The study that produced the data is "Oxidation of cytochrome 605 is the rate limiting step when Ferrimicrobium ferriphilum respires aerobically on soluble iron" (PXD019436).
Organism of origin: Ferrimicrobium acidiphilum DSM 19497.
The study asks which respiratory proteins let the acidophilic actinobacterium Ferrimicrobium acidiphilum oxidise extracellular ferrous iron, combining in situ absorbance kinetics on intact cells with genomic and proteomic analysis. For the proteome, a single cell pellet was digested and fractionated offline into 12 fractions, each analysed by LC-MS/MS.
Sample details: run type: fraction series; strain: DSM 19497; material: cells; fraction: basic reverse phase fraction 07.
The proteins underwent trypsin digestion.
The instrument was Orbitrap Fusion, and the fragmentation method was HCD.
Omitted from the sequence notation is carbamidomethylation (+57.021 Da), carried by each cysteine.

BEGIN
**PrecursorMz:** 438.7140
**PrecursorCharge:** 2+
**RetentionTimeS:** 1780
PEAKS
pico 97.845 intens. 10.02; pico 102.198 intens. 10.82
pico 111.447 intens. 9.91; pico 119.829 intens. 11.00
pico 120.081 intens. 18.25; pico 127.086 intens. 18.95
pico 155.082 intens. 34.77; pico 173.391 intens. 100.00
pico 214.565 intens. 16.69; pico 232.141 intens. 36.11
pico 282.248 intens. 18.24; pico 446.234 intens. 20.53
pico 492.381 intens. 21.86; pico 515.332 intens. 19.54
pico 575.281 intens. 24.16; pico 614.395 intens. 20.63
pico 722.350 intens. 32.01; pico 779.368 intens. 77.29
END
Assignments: y(2) 232.141, y(4) 446.234, y(5) 575.281, y(6) 722.350, y(7) 779.368, b(2) 155.082, a(2) 127.086, imm. F 120.081
First choice: PGFEVDGR [secure, 99%]
Molecular formula: C38H57N11O13 | Theoretical neutral mass: 875.4137 Da | Precursor mass error: -0.3 ppm | Share of listed intensity explained: 52% | Cleavages seen: 5 of 7 | Protein match: Dihydrolipoyl dehydrogenase (lpdG, A0A0D8FY79) | Position in protein: 150-157 | Neutral mass: 875.413 Da | Residues whose order the peaks leave open: V5-D6, G7-R8